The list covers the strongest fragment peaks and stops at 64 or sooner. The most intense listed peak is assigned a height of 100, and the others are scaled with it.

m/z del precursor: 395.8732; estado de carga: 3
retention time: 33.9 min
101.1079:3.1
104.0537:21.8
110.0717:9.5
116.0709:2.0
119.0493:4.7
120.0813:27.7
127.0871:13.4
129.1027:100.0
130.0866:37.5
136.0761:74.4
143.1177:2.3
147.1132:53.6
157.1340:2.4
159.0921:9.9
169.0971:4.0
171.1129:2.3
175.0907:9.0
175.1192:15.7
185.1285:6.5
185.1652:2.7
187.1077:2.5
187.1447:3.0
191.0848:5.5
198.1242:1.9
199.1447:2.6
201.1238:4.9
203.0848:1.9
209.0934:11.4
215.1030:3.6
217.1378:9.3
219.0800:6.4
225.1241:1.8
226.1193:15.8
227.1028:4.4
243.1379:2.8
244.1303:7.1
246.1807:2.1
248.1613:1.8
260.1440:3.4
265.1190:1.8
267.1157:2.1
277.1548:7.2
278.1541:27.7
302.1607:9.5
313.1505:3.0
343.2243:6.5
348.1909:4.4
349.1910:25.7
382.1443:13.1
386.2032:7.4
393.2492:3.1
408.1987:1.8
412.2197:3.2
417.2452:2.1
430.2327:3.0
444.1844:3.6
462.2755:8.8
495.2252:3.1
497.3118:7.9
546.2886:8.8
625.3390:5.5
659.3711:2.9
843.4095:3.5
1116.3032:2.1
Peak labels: 147.11 = y1, 278.15 = y2, 349.19 = y3, 462.28 = y4, 625.34 = y5, 843.41 = y7, 215.10 = b2, 430.23 = b4, 129.10 = y1-H2O, 130.09 = y1-NH3, 260.14 = y2-H2O, 412.22 = b4-H2O, 187.11 = a2, 157.13 = LA-CO internal, 175.09 = AM-CO internal, 185.13 = LA internal, 191.08 = SM-CO internal, 203.08 = AM internal, 219.08 = SM internal, 244.13 = DK internal, 277.15 = YL internal, 348.19 = YLA internal, 382.14 = SMY internal, 408.20 = MYL internal, 495.23 = SMYL internal, 101.11 = immonium K, 104.05 = immonium M, 136.08 = immonium Y
Sequence: VDKSMYLAMK
Posterior probability: 99%
Modified residues: none; Elemental formula: C52H88N12O15S2; Calculated mass: 1184.5934 Da; Error: +3.7 ppm; Cleavages seen: 8 of 9; Protein: ABC transporter substrate-binding protein PnrA-like domain-containing protein (HMPREF9195_01189, A0AA87NRV4); Residues whose order the peaks leave open: V1-D2

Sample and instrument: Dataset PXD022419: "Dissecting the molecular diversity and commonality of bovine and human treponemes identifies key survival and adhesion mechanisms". The sample: material: cell pellet. Digestion of the proteins employed trypsin. The measurements were made on Q Exactive.